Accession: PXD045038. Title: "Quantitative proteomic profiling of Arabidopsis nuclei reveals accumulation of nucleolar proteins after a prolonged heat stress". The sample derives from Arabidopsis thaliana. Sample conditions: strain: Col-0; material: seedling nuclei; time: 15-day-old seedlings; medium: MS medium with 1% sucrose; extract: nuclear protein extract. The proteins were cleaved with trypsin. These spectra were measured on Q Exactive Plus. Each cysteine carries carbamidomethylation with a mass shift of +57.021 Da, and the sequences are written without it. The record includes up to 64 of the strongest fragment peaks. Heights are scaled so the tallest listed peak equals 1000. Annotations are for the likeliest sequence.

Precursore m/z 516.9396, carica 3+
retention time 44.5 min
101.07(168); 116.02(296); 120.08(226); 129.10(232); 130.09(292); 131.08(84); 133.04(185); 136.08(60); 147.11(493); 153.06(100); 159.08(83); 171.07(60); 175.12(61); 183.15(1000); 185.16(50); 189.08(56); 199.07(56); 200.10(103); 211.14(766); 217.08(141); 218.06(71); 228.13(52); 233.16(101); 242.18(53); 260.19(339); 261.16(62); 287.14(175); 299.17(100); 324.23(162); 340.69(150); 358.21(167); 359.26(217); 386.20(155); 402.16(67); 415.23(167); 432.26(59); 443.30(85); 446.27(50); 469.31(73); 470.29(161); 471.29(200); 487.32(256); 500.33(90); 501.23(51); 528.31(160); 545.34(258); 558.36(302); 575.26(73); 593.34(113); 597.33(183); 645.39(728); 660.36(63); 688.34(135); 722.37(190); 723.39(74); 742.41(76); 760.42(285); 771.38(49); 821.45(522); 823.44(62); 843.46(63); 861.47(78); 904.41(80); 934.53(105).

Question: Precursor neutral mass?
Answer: In daltons, 1547.797, from (m/z − 1.00728) × 3.

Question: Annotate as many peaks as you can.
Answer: 147.11 [y1+ +K], 260.19 [y2+ +L], 359.26 [y3+ +V], 487.32 [y4+ +Q], 558.36 [y5+ +A], 645.39 [y6+ +S], 760.42 [y7+ +D], 861.47 [y8+ +T], 211.14 [b2+ +LP], 324.23 [b3+ +L], 471.29 [b4+ +F], 528.31 [b5+ +G], 688.34 [b6+ +C], 904.41 [b8+ +TD], 129.10 [y1-H2O+], 130.09 [y1-NH3+], 242.18 [y2-H2O+], 469.31 [y4-H2O+], 470.29 [y4-NH3+], 742.41 [y7-H2O+], 843.46 [y8-H2O+], 771.38 [b7-H2O+], 183.15 [a2+], 131.08 [internal SA-CO], 159.08 [internal SA], 189.08 [internal TD-CO], 199.07 [internal TD-H2O], 200.10 [internal AQ], 217.08 [internal TD], 218.06 [internal GC], 228.13 [internal QV], 233.16 [internal LF-CO], 261.16 [internal LF], 299.17 [internal AQV], 358.21 [internal PLF], 386.20 [internal SAQV], 402.16 [internal DSAQ], 415.23 [internal PLFG], 575.26 [internal PLFGC], 101.07 [imm Q], 120.08 [imm F], 133.04 [imm C(cam)]

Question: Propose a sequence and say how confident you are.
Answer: LPLFGCTDSAQVLK (confident, 98%)

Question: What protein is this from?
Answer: Ribulose bisphosphate carboxylase small subunit 2B, chloroplastic (RBCS-2B, P10797), residues 127 to 140; it is shared, with other genes numbering 5.